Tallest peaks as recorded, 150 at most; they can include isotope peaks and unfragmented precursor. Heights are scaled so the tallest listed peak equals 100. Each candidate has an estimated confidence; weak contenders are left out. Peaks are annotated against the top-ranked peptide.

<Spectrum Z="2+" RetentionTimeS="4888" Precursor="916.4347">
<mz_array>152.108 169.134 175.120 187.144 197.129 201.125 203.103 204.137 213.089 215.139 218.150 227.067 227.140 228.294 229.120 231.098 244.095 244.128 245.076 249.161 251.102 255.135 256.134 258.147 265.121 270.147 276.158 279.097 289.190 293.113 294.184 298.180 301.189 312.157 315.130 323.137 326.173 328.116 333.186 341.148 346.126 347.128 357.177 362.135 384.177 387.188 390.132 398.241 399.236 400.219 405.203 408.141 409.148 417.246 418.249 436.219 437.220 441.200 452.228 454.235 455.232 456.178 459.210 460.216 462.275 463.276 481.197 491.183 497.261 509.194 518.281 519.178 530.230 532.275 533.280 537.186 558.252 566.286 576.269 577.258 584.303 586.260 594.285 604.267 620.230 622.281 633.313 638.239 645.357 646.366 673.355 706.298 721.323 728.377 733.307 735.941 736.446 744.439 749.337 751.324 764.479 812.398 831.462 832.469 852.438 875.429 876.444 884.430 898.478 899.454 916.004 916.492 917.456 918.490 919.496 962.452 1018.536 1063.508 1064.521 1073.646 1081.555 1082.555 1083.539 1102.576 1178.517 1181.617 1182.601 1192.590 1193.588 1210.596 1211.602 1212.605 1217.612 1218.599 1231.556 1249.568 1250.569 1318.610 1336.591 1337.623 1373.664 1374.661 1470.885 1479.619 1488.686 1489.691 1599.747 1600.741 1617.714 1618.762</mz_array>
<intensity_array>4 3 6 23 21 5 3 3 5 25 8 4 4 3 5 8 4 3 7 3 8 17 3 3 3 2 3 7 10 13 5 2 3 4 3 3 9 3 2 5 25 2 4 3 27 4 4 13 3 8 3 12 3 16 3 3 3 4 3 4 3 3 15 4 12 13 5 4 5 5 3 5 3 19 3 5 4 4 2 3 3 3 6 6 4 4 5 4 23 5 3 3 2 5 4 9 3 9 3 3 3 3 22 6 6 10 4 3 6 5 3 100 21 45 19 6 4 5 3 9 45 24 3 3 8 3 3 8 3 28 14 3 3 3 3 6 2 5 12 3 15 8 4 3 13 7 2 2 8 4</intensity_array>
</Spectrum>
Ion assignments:
- y_2 +AK, 218.150
- y_3 +A, 289.190
- y_4 +Q, 417.246
- y_5 +D, 532.275
- y_6 +L, 645.357
- y_8 +SV, 831.462
- y_9 +S, 918.490
- y_10 +Y, 1081.555
- y_11 +E, 1210.596
- y_12 +Y, 1373.664
- y_13 +D, 1488.686
- y_14 +E, 1617.714
- b_2 +LT, 215.139
- b_4 +ED, 459.210
- b_5 +Y, 622.281
- b_6 +E, 751.324
- y_2-NH3, 201.125
- y_4-H2O, 399.236
- y_4-NH3, 400.219
- y_11-H2O, 1192.590
- b_2-H2O, 197.129
- b_3-H2O, 326.173
- b_4-H2O, 441.200
- b_5-H2O, 604.267
- b_6-H2O, 733.307
- a_2, 187.144
- TE-CO internal, 203.103
- TE-H2O internal, 213.089
- ED-H2O internal, 227.067
- LD internal, 229.120
- TE internal, 231.098
- DQ internal, 244.095
- ED internal, 245.076
- YS internal, 251.102
- YE-CO internal, 265.121
- DY internal, 279.097
- YE internal, 293.113
- DQA internal, 315.130
- TED-H2O internal, 328.116
- TED internal, 346.126
- LDQ internal, 357.177
- EDY-H2O internal, 390.132
- EDY internal, 408.141
- YEY internal, 456.178
- EDYE internal, 537.186
- TED internal iso1, 347.128
- EDY internal iso1, 409.148
- y_4 iso1, 418.249
- b_4 iso1, 460.216
- y_5 iso1, 533.280
- y_6 iso1, 646.366
- y_8 iso1, 832.469
- y_9 iso1, 919.496
- y_10 iso1, 1082.555
- y_11-H2O iso1, 1193.588
- y_11 iso1, 1211.602
- y_11 iso2, 1212.605
- y_12 iso1, 1374.661
- y_13 iso1, 1489.691
Possible identities: {"LTEDYEYSSVLDQAAK": "99%"}
Precursor mass error: +1.4 ppm | Explained intensity: 53% | Cleavages seen: 12 of 15 | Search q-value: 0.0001 | Neutral mass: 1830.855 Da | Residues the ladder does not order: L1-T2, S9-V10, A15-K16

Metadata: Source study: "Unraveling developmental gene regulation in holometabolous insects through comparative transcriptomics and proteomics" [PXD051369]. Organism: Bombyx mori. Sample conditions: material: whole animal; time: egg, freshly laid (white); stage: egg. Digest: trypsin. Note that the data were acquired on Orbitrap Exploris 480 with HCD fragmentation.